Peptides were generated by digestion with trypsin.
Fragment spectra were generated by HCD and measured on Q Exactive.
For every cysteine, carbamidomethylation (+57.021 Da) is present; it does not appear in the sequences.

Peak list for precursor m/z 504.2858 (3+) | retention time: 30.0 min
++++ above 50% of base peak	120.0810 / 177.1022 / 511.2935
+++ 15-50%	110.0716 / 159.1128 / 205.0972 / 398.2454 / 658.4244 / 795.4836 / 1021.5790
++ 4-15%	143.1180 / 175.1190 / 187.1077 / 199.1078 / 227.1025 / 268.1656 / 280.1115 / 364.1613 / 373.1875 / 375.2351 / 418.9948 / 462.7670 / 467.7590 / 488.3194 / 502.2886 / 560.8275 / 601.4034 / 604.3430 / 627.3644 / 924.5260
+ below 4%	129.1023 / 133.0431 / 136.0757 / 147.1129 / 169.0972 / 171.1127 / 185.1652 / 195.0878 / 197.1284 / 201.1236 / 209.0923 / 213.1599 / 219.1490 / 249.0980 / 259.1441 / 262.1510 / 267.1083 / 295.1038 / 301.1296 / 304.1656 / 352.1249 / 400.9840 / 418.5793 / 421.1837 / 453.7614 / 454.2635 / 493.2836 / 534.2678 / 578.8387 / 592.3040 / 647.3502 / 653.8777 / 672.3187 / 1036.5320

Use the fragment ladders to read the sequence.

The 3+ precursor at m/z 504.2858 corresponds to a neutral mass of 1509.836 Da.

The y-ion series, read from the C-terminus, with a start of 19.018 (water plus a proton):
y1 175.1190: +156.1012 = R
y2 262.1510: +87.0320 = S
y3 375.2351: +113.0841 = L/I
y4 488.3194: +113.0843 = L/I
y5 601.4034: +113.0840 = L/I
y6 658.4244: +57.0210 = G
y7 795.4836: +137.0592 = H
y8 924.5260: +129.0424 = E
y9 1021.5790: +97.0530 = P
Last y ion to MH+: 489.26 = unidentified residues

Reading the b ions from the N-terminus, with a proton (1.007) as the start:
b2 205.0972: +204.0899 = a gap that may be F + G (this step gives no order)
b3 304.1656: +99.0684 = V

The complement of y 1021.5790 lies 186.11 from b 304.1656: a gap that may be S + V (this step gives no order)

Partial sequence: [204.0899 Da]V[186.11 Da]PEHGLLLSR. Mass does not tell L from I, so L stands for either.

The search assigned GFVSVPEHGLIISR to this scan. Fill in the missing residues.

204.0899: GF, 204.090 by calculation
186.11: SV, 186.100 by calculation
The whole peptide comes to 1509.830 Da, against 1509.836 measured.

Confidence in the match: 99%
Interpreted peaks:
ion	m/z
H immonium	110.0716
F immonium	120.0810
internal GL-CO	143.1180
internal VS-CO	159.1128
internal VS-H2O	169.0972
internal GL	171.1127
y1	175.1190
a2	177.1022
internal VS	187.1077
internal HG	195.0878
internal VP	197.1284
internal PE-CO	199.1078
internal IS	201.1236
b2	205.0972
internal PE-H2O	209.0923
internal PE	227.1025
internal EH-H2O	249.0980
y2	262.1510
internal EH	267.1083
b3	304.1656
internal PEH	364.1613
b4-H2O	373.1875
y3	375.2351
y7(2+)	398.2454
internal PEHG	421.1837
y8-H2O(2+)	453.7614
y8-H2O(2+) 13C	454.2635
y8(2+)	462.7670
y4	488.3194
y9-H2O(2+)	502.2886
y9(2+)	511.2935
internal PEHGL	534.2678
y10(2+)	560.8275
y5	601.4034
y11(2+)	604.3430
internal PEHGLI	647.3502
y12(2+)	653.8777
y6	658.4244
y7	795.4836
y8	924.5260
y9	1021.5790